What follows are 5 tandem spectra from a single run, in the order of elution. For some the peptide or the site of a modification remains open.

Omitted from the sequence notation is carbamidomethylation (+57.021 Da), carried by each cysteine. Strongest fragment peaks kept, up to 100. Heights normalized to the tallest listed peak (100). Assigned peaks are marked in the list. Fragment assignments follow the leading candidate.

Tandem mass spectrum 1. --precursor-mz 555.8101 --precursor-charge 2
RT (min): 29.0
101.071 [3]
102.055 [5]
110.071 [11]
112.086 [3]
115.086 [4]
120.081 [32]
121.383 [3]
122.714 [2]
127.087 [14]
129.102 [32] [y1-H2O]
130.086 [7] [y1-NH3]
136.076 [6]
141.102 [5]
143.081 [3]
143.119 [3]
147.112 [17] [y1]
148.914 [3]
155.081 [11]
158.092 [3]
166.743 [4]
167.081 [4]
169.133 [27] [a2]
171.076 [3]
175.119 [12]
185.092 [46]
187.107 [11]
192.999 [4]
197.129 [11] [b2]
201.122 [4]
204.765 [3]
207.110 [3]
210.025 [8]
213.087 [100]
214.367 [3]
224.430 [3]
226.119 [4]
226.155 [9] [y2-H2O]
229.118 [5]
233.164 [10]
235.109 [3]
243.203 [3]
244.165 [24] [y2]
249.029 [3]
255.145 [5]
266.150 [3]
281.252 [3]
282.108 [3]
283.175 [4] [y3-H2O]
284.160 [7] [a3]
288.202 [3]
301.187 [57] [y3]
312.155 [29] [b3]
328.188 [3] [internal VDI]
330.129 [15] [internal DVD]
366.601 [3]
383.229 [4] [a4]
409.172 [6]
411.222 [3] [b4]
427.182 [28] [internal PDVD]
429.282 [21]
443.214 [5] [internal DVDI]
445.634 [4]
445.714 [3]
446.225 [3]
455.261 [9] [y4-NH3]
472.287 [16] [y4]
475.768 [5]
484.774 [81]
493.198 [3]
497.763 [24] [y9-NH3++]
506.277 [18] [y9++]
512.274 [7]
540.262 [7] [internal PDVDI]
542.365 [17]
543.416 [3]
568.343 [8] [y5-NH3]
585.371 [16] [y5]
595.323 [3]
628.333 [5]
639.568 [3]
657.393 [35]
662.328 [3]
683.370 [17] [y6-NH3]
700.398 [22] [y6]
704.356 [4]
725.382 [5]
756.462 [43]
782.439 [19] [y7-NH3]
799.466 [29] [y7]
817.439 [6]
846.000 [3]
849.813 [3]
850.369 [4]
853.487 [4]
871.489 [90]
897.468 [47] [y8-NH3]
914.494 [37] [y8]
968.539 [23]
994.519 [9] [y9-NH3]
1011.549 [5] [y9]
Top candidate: VPDVDIK(+43.01)GPK, 0.98
Protein: Neuroblast differentiation-associated protein AHNAK (AHNAK, Q09666)

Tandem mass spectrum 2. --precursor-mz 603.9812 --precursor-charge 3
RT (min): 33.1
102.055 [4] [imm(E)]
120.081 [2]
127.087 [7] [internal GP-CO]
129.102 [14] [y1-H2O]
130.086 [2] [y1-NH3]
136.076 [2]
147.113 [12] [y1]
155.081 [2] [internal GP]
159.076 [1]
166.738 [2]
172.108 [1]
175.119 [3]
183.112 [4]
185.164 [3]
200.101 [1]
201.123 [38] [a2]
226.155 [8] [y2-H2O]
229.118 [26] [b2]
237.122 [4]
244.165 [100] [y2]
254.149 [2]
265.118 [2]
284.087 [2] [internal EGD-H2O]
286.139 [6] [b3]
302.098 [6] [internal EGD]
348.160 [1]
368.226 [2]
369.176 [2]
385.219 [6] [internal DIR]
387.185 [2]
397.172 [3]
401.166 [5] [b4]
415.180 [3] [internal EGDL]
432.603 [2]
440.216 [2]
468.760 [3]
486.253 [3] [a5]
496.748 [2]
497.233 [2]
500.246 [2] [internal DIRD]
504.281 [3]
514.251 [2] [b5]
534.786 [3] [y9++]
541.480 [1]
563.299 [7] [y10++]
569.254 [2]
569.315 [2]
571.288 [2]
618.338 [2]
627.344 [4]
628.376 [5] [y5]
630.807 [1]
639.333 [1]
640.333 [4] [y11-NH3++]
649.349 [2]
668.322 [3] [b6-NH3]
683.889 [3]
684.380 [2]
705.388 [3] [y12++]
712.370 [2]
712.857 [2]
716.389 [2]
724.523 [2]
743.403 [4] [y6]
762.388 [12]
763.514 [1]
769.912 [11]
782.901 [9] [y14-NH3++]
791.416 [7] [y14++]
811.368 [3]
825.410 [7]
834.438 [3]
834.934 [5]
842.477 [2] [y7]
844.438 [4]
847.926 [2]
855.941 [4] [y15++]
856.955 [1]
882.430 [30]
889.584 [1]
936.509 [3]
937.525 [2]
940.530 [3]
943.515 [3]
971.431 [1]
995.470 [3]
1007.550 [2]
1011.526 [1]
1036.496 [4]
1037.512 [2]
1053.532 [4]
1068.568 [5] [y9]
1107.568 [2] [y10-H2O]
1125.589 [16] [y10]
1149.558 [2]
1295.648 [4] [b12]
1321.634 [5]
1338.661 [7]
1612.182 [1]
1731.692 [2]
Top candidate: VEGDLK(+43.01)GPEVDIRDPK, 0.70; else (+43.01)-VEGDLKGPEVDIRDPK, 0.30
The peaks do not settle the modification site.
Protein: Neuroblast differentiation-associated protein AHNAK (AHNAK, Q09666)

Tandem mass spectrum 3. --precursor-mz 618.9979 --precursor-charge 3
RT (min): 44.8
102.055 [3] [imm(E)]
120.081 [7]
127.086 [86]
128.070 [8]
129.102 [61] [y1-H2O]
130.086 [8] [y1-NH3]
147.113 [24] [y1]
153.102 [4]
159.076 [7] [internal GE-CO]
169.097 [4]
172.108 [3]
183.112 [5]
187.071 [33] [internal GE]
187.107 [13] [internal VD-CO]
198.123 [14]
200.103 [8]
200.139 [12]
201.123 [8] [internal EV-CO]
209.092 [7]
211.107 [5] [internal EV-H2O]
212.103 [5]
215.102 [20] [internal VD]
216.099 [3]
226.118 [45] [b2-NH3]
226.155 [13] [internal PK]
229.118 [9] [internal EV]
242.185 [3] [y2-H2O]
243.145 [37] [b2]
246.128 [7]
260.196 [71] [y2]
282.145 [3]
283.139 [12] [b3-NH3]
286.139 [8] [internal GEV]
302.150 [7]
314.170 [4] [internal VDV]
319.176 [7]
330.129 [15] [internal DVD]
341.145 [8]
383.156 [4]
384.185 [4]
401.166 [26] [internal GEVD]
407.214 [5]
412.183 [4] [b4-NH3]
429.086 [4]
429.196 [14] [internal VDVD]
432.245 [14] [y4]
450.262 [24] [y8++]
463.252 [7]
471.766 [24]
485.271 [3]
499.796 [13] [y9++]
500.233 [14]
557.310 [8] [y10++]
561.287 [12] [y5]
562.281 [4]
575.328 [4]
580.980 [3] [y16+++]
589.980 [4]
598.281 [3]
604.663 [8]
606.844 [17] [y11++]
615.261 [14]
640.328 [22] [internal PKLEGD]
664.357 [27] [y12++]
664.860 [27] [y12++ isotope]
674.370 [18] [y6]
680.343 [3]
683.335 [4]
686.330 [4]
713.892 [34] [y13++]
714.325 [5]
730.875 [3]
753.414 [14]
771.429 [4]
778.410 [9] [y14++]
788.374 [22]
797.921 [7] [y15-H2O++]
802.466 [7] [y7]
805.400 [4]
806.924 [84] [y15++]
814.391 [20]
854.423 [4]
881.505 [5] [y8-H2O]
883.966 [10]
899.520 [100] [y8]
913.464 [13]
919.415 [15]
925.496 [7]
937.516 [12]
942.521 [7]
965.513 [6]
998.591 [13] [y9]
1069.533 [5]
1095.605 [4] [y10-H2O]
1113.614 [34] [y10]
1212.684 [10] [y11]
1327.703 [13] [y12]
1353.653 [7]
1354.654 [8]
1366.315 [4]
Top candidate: (+43.01)-AKGEVDVDVPKLEGDLK, 0.90; else AK(+43.01)GEVDVDVPKLEGDLK, 0.10
The peaks do not settle the modification site.
Protein: Neuroblast differentiation-associated protein AHNAK (AHNAK, Q09666)

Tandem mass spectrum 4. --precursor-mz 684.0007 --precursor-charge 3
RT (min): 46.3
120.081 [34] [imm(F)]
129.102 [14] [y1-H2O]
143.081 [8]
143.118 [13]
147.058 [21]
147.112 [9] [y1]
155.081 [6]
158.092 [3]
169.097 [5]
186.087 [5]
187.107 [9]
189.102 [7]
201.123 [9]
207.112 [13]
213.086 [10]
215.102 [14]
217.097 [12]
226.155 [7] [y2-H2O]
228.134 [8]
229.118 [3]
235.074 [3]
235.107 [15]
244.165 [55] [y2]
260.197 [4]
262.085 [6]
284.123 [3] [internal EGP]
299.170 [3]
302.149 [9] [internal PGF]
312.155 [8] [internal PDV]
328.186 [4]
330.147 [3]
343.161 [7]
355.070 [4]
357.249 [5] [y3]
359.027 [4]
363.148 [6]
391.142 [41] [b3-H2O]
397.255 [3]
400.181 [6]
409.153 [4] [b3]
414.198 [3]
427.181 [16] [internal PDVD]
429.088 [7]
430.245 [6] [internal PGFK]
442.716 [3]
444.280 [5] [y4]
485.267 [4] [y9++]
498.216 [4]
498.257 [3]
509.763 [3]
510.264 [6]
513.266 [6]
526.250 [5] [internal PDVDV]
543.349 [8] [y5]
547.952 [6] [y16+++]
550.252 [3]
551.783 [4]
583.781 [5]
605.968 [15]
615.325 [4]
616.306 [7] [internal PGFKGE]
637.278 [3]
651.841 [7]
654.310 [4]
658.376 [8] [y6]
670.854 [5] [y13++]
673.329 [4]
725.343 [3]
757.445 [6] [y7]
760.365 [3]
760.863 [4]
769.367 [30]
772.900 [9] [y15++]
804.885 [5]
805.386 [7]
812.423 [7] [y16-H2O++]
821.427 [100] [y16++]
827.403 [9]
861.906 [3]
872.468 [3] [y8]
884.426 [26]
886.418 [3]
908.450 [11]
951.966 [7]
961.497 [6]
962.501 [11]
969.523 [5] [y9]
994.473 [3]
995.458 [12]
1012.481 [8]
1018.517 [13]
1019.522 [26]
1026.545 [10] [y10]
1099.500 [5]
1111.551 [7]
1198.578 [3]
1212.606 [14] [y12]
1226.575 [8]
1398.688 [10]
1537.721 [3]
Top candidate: (+43.01)-FSMPGFKGEGPDVDVSLPK, 0.99
Protein: Neuroblast differentiation-associated protein AHNAK (AHNAK, Q09666)

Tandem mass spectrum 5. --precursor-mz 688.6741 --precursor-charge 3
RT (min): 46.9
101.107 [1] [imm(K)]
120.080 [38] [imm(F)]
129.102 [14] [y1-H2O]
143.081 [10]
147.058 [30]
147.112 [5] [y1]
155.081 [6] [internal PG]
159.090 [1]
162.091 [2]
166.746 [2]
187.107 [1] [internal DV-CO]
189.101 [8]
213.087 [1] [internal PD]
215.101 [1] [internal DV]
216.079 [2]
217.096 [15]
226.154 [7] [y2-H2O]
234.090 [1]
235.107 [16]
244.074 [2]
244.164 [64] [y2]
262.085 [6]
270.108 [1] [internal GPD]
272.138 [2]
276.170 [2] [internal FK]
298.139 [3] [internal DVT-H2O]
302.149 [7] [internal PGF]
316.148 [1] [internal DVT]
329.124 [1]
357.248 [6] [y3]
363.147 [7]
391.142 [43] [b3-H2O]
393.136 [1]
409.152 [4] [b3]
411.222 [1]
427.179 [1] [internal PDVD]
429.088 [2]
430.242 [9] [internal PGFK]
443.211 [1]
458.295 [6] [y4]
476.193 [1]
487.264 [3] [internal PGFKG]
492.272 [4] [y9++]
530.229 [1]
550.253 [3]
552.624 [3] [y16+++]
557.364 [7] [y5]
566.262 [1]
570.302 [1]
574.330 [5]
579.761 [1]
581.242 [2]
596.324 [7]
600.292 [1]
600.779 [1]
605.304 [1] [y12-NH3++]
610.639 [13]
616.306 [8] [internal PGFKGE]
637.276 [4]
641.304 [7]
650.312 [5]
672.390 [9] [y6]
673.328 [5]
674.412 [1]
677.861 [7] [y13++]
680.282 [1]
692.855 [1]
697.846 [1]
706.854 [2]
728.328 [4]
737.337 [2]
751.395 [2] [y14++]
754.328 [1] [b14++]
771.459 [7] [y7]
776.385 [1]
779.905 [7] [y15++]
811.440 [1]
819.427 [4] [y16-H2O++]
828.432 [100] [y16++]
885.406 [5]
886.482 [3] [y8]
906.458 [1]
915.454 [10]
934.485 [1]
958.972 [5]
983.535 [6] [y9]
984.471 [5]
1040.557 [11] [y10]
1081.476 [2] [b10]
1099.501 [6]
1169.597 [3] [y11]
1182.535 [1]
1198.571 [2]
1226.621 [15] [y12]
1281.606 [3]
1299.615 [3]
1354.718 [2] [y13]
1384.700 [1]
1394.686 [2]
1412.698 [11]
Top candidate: (+43.01)-FSMPGFKGEGPDVDVTLPK, 0.99
Protein: Neuroblast differentiation-associated protein AHNAK (AHNAK, Q09666)

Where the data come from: Sample origin: Homo sapiens. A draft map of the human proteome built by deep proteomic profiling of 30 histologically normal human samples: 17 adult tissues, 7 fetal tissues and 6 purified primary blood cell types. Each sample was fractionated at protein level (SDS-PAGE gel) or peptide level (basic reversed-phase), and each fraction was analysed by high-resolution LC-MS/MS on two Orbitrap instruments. Experimental condition: clinical group: histologically normal; time: adult; material: lung; extract: SDS-PAGE gel protein fractionation; method: gel fractionation, LTQ Orbitrap Velos; fraction: 04. The peptides result from digestion with trypsin. For these spectra the fragmentation method was HCD.